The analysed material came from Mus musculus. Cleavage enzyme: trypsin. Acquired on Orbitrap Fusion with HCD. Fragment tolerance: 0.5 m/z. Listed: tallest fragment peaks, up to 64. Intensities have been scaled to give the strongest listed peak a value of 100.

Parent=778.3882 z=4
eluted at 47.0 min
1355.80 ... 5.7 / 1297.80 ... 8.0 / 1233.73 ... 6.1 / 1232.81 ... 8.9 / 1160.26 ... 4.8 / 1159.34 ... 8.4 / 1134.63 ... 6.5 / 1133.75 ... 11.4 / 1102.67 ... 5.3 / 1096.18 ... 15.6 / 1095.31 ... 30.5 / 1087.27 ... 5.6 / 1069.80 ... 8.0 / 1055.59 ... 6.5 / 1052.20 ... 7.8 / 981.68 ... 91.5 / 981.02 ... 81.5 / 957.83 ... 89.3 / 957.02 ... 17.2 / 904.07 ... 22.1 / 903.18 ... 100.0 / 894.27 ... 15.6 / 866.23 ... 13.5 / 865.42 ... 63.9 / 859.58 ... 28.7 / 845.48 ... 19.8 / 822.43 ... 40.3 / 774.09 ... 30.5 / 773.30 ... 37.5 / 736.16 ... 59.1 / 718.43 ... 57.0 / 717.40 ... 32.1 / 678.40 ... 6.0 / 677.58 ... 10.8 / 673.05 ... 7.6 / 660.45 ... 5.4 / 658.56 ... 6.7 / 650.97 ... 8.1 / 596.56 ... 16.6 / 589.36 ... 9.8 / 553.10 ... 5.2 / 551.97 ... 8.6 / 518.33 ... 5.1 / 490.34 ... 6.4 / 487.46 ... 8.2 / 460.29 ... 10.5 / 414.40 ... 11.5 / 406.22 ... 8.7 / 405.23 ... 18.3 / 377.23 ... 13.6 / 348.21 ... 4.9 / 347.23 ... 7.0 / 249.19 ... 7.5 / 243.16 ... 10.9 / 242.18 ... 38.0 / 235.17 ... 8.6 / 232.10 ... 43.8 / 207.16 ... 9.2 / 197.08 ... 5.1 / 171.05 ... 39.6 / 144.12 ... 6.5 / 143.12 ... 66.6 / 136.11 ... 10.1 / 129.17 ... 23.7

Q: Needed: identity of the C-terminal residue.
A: R (arginine).

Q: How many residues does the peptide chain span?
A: Length: 28 residues.

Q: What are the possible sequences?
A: GIAYIEFKSEADAEKNLEEKQGAEIDGR
Confidence in the match: confident, 99%
Not ruled out: none found

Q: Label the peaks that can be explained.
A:
imm. Y	136.11
a(2)	143.12
b(2)	171.05
y(2)	232.10
b(3)	242.18
y(3)	347.23
a(4)	377.23
b(4)	405.23
y(4)	460.29
y(9)++	487.46
a(5)	490.34
b(5)	518.33
y(10)++ or b(15)+++	551.97
y(5)	589.36
y(16)+++ or b(11)-H2O++	596.56
y(18)+++	658.56
y(6)	660.45
y(12)++	673.05
y(7)	717.40
y(22)+++	822.43
y(8)	845.48
y(23)+++	865.42
y(16)++	894.27
y(24)+++	903.18
y(26)+++	981.02
b(19)++	1069.80
y(20)++	1095.31
y(10)	1102.67
b(20)++	1133.75
y(21)++	1159.34
y(22)++	1232.81

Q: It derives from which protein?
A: Nucleolin (Ncl, P09405), residues 432 to 459.

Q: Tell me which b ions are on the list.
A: b2, b3, b4, b5, b19 and b20.

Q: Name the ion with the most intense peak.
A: m/z 903.18 corresponds to y(24)+++, i.e. the last 24 residues (IEFKSEADAEKNLEEKQGAEIDGR), charge 3+.